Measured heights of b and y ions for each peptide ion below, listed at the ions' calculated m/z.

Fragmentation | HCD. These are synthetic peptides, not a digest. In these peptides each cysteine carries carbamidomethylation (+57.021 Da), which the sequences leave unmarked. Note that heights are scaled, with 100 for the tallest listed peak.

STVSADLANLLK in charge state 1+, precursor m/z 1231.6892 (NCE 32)
147.1128, 3.3 (y1)
189.0870, 5.0 (b2)
260.1969, 21.8 (y2)
288.1554, 11.1 (b3)
373.2809, 20.6 (y3)
375.1874, 11.7 (b4)
446.2245, 6.4 (b5)
487.3239, 85.1 (y4)
558.3610, 69.5 (y5)
561.2515, 62.5 (b6)
671.4450, 84.1 (y6)
674.3356, 30.6 (b7)
745.3727, 33.8 (b8)
786.4720, 30.4 (y7)
857.5091, 19.0 (y8)
859.4156, 41.7 (b9)
944.5411, 33.5 (y9)
972.4996, 100.0 (b10)
1043.6095, 11.0 (y10)
1085.5837, 7.3 (b11)

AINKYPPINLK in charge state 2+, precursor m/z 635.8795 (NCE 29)
147.1128, 7.6 (y1)
185.1284, 10.8 (b2)
260.1969, 4.3 (y2)
299.1714, 12.1 (b3)
341.2183, 0.6 (y6^2)
374.2398, 5.0 (y3)
392.7213, 0.7 (b7^2)
427.2664, 11.3 (b4)
486.7975, 3.4 (y8^2)
506.2847, 0.5 (b9^2)
543.8190, 9.7 (y9^2)
584.3766, 6.0 (y5)
590.3297, 27.2 (b5)
600.3610, 1.8 (y10^2)
681.4294, 100.0 (y6)
687.3824, 1.9 (b6)
844.4927, 36.6 (y7)
897.5193, 2.3 (b8)
972.5877, 6.8 (y8)
1011.5622, 2.8 (b9)
1086.6306, 9.1 (y9)
1124.6462, 1.0 (b10)

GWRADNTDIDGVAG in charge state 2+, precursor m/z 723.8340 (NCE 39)
147.0764, 21.0 (y2)
400.2092, 8.7 (b3)
458.6990, 5.9 (b8^2)
586.2732, 25.1 (b5)
700.3162, 14.7 (b6)
801.3638, 4.7 (b7)
916.3907, 100.0 (b8)
1029.4749, 6.0 (b9)
1144.5018, 30.8 (b10)
1201.5232, 49.8 (b11)

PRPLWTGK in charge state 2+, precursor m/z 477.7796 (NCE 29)
147.1128, 59.3 (y1)
204.1343, 96.3 (y2)
254.1611, 100.0 (b2)
305.1819, 63.1 (y3)
325.6923, 12.3 (b5^2)
376.2161, 9.9 (b6^2)
429.2532, 7.3 (y7^2)
464.2980, 37.6 (b4)
491.2613, 23.3 (y4)
604.3453, 12.5 (y5)
650.3773, 72.6 (b5)
701.3981, 64.0 (y6)
751.4250, 46.7 (b6)
808.4464, 67.8 (b7)
857.4992, 2.7 (y7)